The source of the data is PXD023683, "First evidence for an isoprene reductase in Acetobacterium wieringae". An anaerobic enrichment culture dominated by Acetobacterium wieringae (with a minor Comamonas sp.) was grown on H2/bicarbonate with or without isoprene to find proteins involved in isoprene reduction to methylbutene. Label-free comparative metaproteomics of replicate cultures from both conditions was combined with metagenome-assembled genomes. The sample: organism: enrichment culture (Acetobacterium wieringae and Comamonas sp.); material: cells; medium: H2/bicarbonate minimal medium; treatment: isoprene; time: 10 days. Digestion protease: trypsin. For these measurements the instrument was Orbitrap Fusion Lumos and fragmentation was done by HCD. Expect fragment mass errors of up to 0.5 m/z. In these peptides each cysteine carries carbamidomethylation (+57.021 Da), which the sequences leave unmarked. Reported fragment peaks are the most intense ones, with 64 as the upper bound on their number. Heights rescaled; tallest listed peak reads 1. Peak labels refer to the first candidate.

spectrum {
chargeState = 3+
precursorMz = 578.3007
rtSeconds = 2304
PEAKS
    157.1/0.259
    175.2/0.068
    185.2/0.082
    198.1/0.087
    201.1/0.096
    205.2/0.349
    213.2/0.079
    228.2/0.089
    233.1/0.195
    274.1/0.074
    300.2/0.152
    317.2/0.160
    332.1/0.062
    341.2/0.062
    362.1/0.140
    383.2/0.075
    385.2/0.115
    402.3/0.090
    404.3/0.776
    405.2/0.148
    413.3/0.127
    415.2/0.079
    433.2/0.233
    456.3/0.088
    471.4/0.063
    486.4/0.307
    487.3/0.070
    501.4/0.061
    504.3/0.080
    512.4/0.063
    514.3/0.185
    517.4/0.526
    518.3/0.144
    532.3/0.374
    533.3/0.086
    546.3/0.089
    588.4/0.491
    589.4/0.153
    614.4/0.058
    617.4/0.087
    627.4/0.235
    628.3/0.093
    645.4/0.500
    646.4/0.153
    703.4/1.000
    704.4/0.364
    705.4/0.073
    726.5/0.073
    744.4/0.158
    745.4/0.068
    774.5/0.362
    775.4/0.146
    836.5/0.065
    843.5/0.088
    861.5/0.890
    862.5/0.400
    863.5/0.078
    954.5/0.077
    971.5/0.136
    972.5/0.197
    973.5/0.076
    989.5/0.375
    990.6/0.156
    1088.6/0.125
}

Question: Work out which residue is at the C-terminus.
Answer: That is arginine (R).

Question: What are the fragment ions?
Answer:
- y1-H2O, 157.1
- y1, 175.2
- a2, 205.2
- y2-H2O, 228.2
- b2, 233.1
- y3-NH3, 300.2
- y3, 317.2
- b3, 362.1
- y4, 404.3
- b4-H2O, 415.2
- b4, 433.2
- b9-H2O++, 471.4
- a5, 504.3
- b5-H2O, 514.3
- y5, 517.4
- y5 isotope, 518.3
- b5, 532.3
- b5 isotope, 533.3
- y6, 588.4
- y6 isotope, 589.4
- a6, 617.4
- b6-H2O, 627.4
- b6-H2O isotope, 628.3
- b6, 645.4
- b6 isotope, 646.4
- y7, 703.4
- y7 isotope, 704.4
- b7-H2O, 726.5
- b7, 744.4
- b7 isotope, 745.4
- y8, 774.5
- y8 isotope, 775.4
- y9-H2O, 843.5
- y9, 861.5
- y9 isotope, 862.5
- y10-H2O, 971.5
- y10-NH3, 972.5
- y10-NH3 isotope, 973.5
- y10, 989.5
- y10 isotope, 990.6
- y11, 1088.6

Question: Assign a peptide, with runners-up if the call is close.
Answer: TMEAVLVQSADAISAAR
Confidence: 99%

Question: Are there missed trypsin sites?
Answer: No missed sites.

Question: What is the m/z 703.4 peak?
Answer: The signal at m/z 703.4 corresponds to y7, namely the last 7 residues (DAISAAR), charge 1+.